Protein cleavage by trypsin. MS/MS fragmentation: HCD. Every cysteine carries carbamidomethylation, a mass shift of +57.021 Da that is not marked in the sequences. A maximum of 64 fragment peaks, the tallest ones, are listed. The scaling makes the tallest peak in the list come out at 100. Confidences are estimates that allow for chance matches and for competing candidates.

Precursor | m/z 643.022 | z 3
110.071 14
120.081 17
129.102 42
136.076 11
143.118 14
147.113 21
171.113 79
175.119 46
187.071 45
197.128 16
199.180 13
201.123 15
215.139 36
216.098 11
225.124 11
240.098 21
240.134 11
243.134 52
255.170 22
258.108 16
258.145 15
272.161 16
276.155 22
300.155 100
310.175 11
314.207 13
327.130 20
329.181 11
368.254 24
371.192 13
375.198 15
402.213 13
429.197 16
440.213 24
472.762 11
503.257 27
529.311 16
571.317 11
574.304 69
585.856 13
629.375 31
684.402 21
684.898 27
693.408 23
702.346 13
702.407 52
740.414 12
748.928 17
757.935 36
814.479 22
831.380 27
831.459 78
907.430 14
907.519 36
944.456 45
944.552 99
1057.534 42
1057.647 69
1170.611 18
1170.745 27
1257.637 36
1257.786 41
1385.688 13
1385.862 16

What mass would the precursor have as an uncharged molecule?
Evaluating 3 × (m/z − 1.00728) gives 1926.044 Da.

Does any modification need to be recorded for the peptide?
No.

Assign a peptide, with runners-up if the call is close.
IGELEQSLLLEKAQAER
Confidence: 99%

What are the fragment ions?
a2: 143.118
b2: 171.113
y1: 175.119
a3: 272.161
b3: 300.155
internal SLL: 314.207
internal QSL: 329.181
internal LEQ: 371.192
y3: 375.198
internal GELE: 429.197
y8++: 472.762
y4: 503.257

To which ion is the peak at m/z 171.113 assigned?
That peak, m/z 171.113, is b2: the first 2 residues (IG), charge 1+.

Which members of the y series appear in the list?
y1, y3, y4 and y8.

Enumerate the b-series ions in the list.
b2 and b3.